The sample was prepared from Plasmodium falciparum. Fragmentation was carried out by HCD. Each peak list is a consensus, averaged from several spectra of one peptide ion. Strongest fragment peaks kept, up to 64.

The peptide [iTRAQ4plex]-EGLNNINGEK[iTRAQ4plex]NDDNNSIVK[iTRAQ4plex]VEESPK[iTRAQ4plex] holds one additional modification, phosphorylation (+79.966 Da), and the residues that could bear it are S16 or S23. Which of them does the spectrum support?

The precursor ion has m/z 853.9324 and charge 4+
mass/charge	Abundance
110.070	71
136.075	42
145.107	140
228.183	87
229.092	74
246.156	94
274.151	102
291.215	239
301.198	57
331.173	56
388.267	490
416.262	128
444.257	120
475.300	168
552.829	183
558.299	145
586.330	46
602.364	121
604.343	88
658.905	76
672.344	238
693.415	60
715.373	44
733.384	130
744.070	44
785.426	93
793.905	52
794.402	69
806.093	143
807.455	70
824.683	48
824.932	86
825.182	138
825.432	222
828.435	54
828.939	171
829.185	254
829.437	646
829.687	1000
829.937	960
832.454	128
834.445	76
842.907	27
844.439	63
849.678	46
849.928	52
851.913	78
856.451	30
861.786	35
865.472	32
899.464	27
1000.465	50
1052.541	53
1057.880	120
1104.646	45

The modification is assigned to S16: [iTRAQ4plex]-EGLNNINGEK[iTRAQ4plex]NDDNNS[Phospho]IVK[iTRAQ4plex]VEESPK[iTRAQ4plex]. When tested against y3 at 475.300, y7^2+ at 552.829 and y6 at 832.454, the placement at S16 holds and the placement at S23 does not.

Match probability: 99%
Assigned peaks: y1 291.215, y2 388.267, y3 475.300, y4 604.343, y5 733.384, y6 832.454, y7 1104.646, y7^2+ 552.829, y8^2+ 602.364, y9^2+ 658.905, y12^2+ 856.451, b1 274.151, b2 331.173, b3 444.257, b4 558.299, b5 672.344, b6 785.426, b7 899.464, b12^2+ 793.905, y4-18 586.330, y5-18 715.373, y10-98^2+ 693.415, y12-98^2+ 807.455, b13-17^2+ 842.907, a1 246.156, a3 416.262, prec-98^4+ 829.437, prec-17^4+ 849.678, internal NN 229.092, cleaved tag 145.107, b12^2+ M+1 794.402, prec-98^4+ M+1 829.687, prec-98^4+ M+2 829.937, prec-17^4+ M+1 849.928